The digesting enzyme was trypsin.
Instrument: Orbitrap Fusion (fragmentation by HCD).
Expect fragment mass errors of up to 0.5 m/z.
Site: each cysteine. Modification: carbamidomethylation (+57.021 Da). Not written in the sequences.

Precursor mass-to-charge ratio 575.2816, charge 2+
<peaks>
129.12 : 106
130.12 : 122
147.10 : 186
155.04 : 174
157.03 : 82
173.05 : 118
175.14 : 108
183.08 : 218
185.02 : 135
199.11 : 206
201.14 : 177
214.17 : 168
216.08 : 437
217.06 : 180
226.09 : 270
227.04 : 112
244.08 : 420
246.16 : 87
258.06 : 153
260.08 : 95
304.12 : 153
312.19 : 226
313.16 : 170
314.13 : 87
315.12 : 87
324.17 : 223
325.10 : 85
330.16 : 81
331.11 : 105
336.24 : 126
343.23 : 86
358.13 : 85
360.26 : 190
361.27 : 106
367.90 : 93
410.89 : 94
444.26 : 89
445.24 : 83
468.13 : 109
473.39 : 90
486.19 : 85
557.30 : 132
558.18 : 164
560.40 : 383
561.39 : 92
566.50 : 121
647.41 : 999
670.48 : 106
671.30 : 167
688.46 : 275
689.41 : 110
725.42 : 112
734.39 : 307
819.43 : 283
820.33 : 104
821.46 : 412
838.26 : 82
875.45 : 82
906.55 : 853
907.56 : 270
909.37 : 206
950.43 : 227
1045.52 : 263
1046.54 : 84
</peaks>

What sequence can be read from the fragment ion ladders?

The precursor is at m/z 575.2816, its charge is 2+, and its neutral mass is 1148.549 Da.

Beginning at water plus a proton (19.018), read the y ions from the C-terminus:
y1 147.10: +128.08 = K/Q
y2 246.16: +99.06 = V
y3 360.26: +114.10 = N
y4 473.39: +113.13 = L/I
y5 560.40: +87.01 = S
y6 688.46: +128.06 = K/Q
y7 819.43: +130.97 = M
y8 906.55: +87.12 = S
Intact peptide (MH+) less the final y ion: 243.01 = a gap (could be D + K/Q, or E + N, or G + W, or R + S, in either order)

b ions read from the N-terminal end; the starting point is a proton (1.007):
b2 244.08: +243.07 = a gap (could be D + K/Q, or E + N, or G + W, or R + S, in either order)
b3 331.11: +87.03 = S

Together the steps give [gap 243.07]SM(K/Q)SLNV(K/Q), with each open stretch written as its mass. L is written for L/I.

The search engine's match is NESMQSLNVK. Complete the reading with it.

The gap of 243.07 is NE, calculated 243.086.
Total: 1148.550 Da calculated, 1148.549 Da from the precursor.

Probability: 99%
Labelled peaks:
147.10 y1+
246.16 y2+
360.26 y3+
473.39 y4+
560.40 y5+
688.46 y6+
819.43 y7+
906.55 y8+
244.08 b2+
331.11 b3+
129.12 y1-H2O+
130.12 y1-NH3+
343.23 y3-NH3+
226.09 b2-H2O+
444.26 b4-H2O+
216.08 a2+
566.50 precursor-H2O++
561.39 y5+ M+1
689.41 y6+ M+1
820.33 y7+ M+1
907.56 y8+ M+1